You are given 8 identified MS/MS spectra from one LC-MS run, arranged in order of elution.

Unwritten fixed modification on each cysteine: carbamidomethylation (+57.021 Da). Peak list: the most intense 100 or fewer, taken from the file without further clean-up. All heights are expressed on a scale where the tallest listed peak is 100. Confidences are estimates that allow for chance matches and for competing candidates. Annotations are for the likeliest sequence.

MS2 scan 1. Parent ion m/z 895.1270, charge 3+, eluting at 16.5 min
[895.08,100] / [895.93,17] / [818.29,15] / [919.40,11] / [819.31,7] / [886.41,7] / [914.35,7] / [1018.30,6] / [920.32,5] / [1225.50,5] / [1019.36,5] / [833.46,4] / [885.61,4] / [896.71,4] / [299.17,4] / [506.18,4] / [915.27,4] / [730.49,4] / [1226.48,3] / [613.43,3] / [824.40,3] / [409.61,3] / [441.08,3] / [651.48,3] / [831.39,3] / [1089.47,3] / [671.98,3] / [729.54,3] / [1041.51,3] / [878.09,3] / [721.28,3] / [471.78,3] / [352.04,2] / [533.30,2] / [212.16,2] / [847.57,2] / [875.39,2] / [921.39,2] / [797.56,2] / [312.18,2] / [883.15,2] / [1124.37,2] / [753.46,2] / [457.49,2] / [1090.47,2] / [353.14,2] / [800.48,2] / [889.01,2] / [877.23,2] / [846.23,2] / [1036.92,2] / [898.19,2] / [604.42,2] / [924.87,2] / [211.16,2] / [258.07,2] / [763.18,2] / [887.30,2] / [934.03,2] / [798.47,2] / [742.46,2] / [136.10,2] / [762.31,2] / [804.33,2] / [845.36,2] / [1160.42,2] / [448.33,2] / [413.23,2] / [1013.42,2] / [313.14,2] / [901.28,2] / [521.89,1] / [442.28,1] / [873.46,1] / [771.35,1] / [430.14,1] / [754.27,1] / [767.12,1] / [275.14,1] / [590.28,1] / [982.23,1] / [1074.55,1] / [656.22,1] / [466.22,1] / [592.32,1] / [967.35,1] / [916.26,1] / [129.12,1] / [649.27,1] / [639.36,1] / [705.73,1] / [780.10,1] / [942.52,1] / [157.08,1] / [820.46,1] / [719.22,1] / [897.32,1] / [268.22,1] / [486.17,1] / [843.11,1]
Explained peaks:
533.30 → y5
721.28 → y7
818.29 → y8
919.40 → y9
1018.30 → y10
1089.47 → y11
1160.42 → y12
885.61 → y18^2
430.14 → b4
914.35 → b9
506.18 → b10^2
1225.50 → b12
613.43 → b12^2
762.31 → b15^2
833.46 → b17^2
883.15 → b18^2
897.32 → b9-NH3
886.41 → a9
819.31 → y8+i
915.27 → b9+i
920.32 → y9+i
1019.36 → y10+i
1090.47 → y11+i
1226.48 → b12+i
Possible sequences:
1) ATTRPSQTAPLTPNSAAVTPSTPSSSR (confidence 99%)
Organism: Drosophila melanogaster

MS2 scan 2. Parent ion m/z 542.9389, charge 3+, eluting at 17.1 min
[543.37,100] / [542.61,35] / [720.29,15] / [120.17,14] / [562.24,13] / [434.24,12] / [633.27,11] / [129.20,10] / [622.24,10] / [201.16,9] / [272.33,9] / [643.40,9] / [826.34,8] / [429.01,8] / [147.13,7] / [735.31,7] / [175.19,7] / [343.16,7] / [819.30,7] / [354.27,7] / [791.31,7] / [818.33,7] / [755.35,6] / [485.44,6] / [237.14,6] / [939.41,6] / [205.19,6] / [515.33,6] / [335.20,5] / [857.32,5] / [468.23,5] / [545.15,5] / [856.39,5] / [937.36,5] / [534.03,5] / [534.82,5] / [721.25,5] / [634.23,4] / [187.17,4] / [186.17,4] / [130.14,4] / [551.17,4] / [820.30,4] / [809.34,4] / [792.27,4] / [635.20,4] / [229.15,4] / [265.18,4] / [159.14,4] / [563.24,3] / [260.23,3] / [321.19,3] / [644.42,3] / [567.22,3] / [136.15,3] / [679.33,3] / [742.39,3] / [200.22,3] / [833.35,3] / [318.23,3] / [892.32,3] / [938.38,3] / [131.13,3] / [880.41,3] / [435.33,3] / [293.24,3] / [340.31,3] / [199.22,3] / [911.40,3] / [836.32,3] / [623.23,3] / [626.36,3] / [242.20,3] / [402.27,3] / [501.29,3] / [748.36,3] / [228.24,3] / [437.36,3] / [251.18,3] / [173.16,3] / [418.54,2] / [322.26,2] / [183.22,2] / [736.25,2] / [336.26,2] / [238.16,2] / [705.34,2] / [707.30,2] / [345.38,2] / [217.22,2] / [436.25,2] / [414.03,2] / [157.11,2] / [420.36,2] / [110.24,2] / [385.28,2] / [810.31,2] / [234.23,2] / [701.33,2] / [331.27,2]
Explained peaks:
175.19 → y1
335.20 → y2
434.24 → y3
562.24 → y4
633.27 → y5
720.29 → y6
791.31 → y7
892.32 → y8
551.17 → b5
622.24 → b6
735.31 → b7
836.32 → b8
157.11 → y1-H2O
435.33 → y3+i
563.24 → y4+i
623.23 → b6+i
634.23 → y5+i
736.25 → b7+i
792.27 → y7+i
Possible sequences:
1) ANLHDAITASAQVCR (confidence 99%)
Organism: Drosophila melanogaster

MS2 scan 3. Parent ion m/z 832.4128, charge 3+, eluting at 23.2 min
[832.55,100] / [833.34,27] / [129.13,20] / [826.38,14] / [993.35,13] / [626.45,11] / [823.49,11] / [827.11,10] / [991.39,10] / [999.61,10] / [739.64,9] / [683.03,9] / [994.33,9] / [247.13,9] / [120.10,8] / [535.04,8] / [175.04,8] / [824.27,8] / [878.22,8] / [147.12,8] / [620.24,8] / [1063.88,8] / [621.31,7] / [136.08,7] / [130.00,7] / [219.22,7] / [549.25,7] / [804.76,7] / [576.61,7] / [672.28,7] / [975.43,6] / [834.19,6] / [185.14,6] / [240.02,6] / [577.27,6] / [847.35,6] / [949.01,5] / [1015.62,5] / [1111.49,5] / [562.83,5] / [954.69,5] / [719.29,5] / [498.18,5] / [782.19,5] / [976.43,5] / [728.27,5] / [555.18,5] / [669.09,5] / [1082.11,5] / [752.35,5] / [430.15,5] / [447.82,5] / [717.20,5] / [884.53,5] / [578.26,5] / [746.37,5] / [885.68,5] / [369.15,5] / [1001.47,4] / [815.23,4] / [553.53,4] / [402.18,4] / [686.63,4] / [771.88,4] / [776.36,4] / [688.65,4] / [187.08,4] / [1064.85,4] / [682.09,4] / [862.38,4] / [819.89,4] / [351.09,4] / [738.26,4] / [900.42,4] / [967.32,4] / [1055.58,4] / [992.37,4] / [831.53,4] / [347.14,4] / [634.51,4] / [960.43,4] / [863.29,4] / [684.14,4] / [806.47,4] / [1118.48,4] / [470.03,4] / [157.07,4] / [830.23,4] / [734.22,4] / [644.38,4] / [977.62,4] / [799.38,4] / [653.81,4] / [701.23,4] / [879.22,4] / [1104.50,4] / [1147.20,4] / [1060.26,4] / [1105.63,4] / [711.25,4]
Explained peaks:
147.12 → y1
347.14 → y3
535.04 → y5
672.28 → y6
993.35 → y9
884.53 → y16^2
949.01 → y17^2
999.61 → y18^2
1063.88 → y19^2
240.02 → b2
369.15 → b3
185.14 → b3^2
498.18 → b4
728.27 → b6
1060.26 → b9
1118.48 → b20^2
351.09 → b3-H2O
826.38 → parent-H2O^3
120.10 → immonium F
136.08 → immonium Y
994.33 → y9+i
Possible sequences:
1) (-17.03)-QKEETEGFKIDTLGTYHGMSLK (confidence 99%)
Organism: Drosophila melanogaster

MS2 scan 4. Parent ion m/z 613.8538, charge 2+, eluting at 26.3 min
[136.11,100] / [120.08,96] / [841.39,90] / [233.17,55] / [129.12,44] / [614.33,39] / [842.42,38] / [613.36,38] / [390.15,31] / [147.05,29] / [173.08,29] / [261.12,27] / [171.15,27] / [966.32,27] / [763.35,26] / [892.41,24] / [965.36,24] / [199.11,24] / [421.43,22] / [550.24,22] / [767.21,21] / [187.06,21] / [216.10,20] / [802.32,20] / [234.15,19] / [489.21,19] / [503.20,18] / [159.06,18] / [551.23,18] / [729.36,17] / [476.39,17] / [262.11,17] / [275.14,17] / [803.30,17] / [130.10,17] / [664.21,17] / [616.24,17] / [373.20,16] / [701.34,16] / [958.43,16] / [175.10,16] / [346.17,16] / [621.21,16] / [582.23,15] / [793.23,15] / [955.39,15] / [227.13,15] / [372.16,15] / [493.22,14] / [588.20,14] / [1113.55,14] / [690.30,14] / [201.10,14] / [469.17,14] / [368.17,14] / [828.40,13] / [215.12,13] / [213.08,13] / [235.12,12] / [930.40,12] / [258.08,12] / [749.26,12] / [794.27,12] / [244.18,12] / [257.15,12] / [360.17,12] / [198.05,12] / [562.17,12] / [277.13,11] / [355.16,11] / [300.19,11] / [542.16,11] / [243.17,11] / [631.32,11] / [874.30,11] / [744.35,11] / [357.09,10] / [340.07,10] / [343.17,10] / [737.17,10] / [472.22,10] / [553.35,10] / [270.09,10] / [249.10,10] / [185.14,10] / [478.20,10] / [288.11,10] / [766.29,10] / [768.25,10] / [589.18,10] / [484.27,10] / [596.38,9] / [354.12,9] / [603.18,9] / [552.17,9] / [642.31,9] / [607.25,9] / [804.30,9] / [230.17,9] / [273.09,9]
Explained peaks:
147.05 → y1
373.20 → y3
631.32 → y5
744.35 → y6
841.39 → y7
1113.55 → y10
171.15 → b2
258.08 → b3
596.38 → b6
129.12 → y1-H2O
368.17 → b4-H2O
230.17 → a3
842.42 → y7+i
Possible sequences:
1) LGSQPLEELLK (confidence 90%)
Organism: Drosophila melanogaster

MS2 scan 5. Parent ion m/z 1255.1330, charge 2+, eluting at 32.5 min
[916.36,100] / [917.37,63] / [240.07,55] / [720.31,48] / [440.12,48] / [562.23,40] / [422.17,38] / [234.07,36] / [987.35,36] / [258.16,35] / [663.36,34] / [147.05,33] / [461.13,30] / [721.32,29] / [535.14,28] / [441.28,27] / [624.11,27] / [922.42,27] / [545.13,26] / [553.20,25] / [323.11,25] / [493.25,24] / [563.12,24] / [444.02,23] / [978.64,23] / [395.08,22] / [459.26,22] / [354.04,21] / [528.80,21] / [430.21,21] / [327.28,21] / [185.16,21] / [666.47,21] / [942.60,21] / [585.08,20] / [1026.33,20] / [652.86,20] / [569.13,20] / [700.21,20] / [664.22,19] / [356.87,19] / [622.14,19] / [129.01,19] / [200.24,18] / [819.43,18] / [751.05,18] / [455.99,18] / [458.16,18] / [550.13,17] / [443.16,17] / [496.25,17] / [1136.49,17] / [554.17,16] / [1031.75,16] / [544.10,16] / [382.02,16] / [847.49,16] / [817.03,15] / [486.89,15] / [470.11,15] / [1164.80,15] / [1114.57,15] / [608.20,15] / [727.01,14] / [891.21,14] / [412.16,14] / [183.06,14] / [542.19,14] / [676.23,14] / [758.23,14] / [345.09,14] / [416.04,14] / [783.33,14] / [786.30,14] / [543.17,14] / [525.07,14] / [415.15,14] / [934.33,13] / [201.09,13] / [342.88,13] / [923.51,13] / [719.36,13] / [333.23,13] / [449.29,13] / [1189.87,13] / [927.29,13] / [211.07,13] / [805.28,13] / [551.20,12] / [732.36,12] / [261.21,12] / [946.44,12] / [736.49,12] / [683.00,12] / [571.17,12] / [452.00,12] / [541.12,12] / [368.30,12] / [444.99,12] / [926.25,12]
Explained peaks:
147.05 → y1
234.07 → y2
333.23 → y3
461.13 → y4
562.23 → y5
663.36 → y6
720.31 → y7
819.43 → y8
916.36 → y9
987.35 → y10
258.16 → b3
458.16 → b5
571.17 → b6
786.30 → b8
129.01 → y1-H2O
240.07 → b3-H2O
440.12 → b5-H2O
553.20 → b6-H2O
430.21 → a5
664.22 → y6+i
721.32 → y7+i
917.37 → y9+i
Possible sequences:
1) GTVISLQSFLCNSDAPVGTTQVSK (confidence 99%)
Organism: Drosophila melanogaster

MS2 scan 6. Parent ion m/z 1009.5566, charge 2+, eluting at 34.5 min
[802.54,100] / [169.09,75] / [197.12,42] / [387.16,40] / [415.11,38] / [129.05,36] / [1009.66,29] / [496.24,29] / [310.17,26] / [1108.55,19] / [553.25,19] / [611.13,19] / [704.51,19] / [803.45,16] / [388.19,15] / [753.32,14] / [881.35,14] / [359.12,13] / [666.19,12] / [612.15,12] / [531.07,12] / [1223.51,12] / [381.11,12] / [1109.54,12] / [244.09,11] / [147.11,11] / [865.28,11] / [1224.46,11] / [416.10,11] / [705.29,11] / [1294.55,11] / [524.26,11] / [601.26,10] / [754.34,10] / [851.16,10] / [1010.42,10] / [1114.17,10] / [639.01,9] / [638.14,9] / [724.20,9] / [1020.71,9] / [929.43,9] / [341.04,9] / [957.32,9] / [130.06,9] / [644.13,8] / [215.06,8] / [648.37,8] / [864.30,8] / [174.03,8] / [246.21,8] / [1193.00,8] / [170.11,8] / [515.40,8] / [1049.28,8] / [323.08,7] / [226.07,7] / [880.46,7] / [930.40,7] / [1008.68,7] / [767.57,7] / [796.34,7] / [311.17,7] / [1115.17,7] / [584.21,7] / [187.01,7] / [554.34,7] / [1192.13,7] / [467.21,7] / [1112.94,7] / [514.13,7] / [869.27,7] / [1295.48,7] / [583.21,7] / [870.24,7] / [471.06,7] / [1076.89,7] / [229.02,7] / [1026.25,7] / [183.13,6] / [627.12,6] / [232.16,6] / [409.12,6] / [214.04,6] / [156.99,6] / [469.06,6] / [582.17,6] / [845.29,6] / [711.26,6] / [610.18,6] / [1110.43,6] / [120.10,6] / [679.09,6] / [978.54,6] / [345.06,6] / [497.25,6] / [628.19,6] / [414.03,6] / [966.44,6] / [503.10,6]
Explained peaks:
147.11 → y1
359.12 → y3
496.24 → y4
553.25 → y5
666.19 → y6
753.32 → y7
881.35 → y8
1108.55 → y11
1223.51 → y12
1294.55 → y13
704.51 → y14^2
802.54 → y16^2
880.46 → y18^2
415.11 → b4
611.13 → b6
724.20 → b7
129.05 → y1-H2O
229.02 → y2-NH3
341.04 → y3-H2O
864.30 → y8-NH3
387.16 → a4
583.21 → a6
120.10 → immonium F
416.10 → b4+i
497.25 → y4+i
554.34 → y5+i
1109.54 → y11+i
1224.46 → y12+i
1295.48 → y13+i
Possible sequences:
1) (-17.03)-QFGVPVIADGGIQSIGHIVK (confidence 99%)
Organism: Drosophila melanogaster

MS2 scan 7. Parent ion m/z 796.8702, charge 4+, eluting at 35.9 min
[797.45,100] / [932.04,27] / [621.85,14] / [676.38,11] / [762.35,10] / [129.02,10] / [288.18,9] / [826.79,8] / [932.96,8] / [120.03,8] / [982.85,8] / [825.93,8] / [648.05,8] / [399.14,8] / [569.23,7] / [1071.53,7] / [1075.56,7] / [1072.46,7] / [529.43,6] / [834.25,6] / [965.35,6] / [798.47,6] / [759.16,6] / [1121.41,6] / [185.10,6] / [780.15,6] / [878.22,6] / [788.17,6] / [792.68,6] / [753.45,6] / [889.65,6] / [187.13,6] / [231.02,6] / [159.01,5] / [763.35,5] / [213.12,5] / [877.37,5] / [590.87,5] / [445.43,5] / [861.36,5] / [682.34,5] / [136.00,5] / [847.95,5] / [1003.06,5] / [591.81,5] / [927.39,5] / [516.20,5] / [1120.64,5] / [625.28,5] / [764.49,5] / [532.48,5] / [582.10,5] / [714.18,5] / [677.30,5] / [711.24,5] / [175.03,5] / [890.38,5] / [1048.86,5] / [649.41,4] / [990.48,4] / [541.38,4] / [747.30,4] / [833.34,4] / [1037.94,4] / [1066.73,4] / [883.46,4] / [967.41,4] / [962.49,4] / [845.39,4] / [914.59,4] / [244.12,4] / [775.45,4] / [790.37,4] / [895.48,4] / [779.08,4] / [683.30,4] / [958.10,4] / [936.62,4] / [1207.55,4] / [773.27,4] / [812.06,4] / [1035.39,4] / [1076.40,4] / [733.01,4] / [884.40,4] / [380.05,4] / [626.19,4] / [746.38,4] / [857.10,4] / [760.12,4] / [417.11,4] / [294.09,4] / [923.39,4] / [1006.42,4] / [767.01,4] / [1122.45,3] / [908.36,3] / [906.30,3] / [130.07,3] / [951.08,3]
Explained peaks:
175.03 → y1
625.28 → y4
762.35 → y5
877.37 → y6
990.48 → y7
1121.41 → y8
883.46 → y13^2
932.04 → y14^2
621.85 → y14^3
529.43 → b5
676.38 → b6
1035.39 → b9
399.14 → b4-NH3
792.68 → parent-H2O^4
120.03 → immonium F
136.00 → immonium Y
159.01 → immonium W
677.30 → b6+i
763.35 → y5+i
1122.45 → y8+i
Possible sequences:
1) KADTIFTEEGETPDWLTEMIDHYTWR (confidence 99%)
Organism: Drosophila melanogaster

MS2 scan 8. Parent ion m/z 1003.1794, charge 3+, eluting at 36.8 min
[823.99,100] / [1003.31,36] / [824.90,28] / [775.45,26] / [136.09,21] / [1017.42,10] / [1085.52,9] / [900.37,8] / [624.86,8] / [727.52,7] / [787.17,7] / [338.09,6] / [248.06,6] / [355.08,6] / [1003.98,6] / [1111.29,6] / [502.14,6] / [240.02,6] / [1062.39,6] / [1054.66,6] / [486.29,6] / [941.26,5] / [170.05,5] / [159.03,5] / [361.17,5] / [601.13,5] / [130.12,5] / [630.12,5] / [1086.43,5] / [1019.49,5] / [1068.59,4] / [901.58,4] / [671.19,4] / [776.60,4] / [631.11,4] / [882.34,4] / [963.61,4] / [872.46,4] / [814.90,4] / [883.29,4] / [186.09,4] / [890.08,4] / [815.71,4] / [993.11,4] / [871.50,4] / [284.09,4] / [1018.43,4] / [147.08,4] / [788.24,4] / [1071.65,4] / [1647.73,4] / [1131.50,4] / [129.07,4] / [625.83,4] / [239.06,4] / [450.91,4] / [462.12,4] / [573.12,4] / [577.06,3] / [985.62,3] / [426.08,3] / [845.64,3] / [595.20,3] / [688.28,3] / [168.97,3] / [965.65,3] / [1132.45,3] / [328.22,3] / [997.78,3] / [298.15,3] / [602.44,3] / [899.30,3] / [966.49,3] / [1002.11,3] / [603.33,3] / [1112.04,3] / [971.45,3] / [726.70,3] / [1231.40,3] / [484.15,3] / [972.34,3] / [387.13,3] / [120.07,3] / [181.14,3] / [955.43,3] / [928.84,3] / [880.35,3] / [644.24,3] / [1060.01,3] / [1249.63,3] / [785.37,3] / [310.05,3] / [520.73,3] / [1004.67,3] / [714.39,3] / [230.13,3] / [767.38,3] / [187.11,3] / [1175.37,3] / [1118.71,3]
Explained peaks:
147.08 → y1
248.06 → y2
361.17 → y3
1017.42 → y9
1131.50 → y10
775.45 → y14^2
823.99 → y15^2
880.35 → y16^2
284.09 → b2
355.08 → b3
426.08 → b4
573.12 → b5
900.37 → b8
971.45 → b9
1085.52 → b10
129.07 → y1-H2O
882.34 → b8-H2O
120.07 → immonium F
136.09 → immonium Y
1018.43 → y9+i
1086.43 → b10+i
1132.45 → y10+i
Possible sequences:
1) WPAAFDVIANYLPPPSHNPLTETDLTK (confidence 99%)
Organism: Drosophila melanogaster

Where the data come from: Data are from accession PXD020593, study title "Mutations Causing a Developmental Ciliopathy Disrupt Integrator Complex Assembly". Species in the dataset: Drosophila melanogaster and Homo sapiens. Digestion of the proteins employed trypsin. Instrument = Orbitrap Fusion. Fragment m/z values are accurate only to about 0.5.